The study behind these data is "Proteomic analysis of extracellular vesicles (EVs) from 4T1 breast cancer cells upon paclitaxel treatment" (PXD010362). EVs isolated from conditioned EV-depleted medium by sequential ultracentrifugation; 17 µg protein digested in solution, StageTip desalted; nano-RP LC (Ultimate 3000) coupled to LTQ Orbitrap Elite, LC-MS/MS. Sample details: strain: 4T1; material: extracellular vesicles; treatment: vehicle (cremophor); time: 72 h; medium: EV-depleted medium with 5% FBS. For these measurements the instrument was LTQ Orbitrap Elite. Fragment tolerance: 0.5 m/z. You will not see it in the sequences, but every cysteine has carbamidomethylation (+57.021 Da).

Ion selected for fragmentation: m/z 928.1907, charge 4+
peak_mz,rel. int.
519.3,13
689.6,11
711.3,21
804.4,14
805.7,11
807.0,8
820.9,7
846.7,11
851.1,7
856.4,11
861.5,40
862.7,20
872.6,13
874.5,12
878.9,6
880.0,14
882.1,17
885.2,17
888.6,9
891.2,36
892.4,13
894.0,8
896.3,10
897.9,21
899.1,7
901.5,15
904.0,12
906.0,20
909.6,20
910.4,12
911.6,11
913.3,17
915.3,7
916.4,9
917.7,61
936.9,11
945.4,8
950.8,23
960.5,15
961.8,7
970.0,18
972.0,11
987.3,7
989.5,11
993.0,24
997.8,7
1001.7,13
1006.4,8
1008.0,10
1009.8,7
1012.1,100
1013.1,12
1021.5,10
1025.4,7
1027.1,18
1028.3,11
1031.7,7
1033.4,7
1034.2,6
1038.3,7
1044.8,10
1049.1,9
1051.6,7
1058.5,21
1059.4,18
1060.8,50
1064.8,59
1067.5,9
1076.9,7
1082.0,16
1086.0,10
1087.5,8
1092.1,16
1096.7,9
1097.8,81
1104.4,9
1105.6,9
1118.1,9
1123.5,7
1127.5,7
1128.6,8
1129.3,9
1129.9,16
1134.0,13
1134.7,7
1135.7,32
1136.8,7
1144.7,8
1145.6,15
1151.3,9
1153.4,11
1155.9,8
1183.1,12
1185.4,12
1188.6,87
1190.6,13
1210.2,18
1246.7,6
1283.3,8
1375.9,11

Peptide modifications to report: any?
No, nothing to report.

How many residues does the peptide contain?
Residue count: 33.

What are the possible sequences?
ALENDPDCRHVIPMNPNTDDLFNAVGDGIVLCK (confidence 99%)

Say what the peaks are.
y4 (519.3), y6 (689.6), y7 (804.4), y8 (861.5), y8 M+1 (862.7), b15++ (882.1), b8 (915.3), b24+++ (917.7), y9 (960.5), b18++ (1038.3), b29+++ (1064.8), y11-NH3 (1128.6), b31+++ (1135.7), y11 or y21++ (1145.6), b32+++ (1188.6), b10-H2O (1190.6), b22++ (1283.3), b24++ (1375.9)